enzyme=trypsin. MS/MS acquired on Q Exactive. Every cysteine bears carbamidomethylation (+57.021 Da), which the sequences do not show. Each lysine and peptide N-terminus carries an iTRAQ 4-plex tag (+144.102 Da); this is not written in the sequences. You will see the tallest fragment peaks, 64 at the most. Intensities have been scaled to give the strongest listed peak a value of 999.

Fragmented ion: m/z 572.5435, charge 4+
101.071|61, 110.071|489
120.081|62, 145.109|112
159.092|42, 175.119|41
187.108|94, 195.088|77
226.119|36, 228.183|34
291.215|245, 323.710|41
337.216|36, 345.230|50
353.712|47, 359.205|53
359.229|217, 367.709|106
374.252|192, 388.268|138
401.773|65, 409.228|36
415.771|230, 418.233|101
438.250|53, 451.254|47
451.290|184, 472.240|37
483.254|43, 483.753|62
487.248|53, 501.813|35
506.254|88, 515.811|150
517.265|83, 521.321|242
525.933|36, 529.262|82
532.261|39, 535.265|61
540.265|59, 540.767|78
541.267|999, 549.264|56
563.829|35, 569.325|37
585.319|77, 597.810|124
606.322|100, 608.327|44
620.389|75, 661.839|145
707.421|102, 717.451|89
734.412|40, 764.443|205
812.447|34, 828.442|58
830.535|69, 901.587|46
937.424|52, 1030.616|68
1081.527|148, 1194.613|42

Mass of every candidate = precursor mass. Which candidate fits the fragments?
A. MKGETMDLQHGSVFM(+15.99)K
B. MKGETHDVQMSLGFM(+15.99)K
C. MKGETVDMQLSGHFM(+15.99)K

MKGETMDLQHGSVFM(+15.99)K, candidate A. How many b and y ions match? 17 for A, 7 for B and 6 for C.

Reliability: 99%
Matched peaks: 541.267 b7^2, 110.071 H immonium, 291.215 y1, 521.321 y3-CH4SO, 764.443 y6-CH4SO, 374.252 y2-CH4SO, 1081.527 b7, 661.839 b9^2, 597.810 b8^2, 145.109 whole tag, 367.709 b4^2, 707.421 y5-CH4SO, 418.233 b5^2, 187.108 internal SV, 506.254 b11^3, 195.088 internal HG, 585.319 y3, 620.389 y4-CH4SO, 483.753 b6^2, 120.081 F immonium, 101.071 Q immonium, 535.265 b12^3, 828.442 y6, 487.248 b10^3, 438.250 y2, 451.254 y7-CH4SO^2, 483.254 y7^2, 1194.613 b8, 734.412 b4, 532.261 b7-H2O^2, 409.228 b5-H2O^2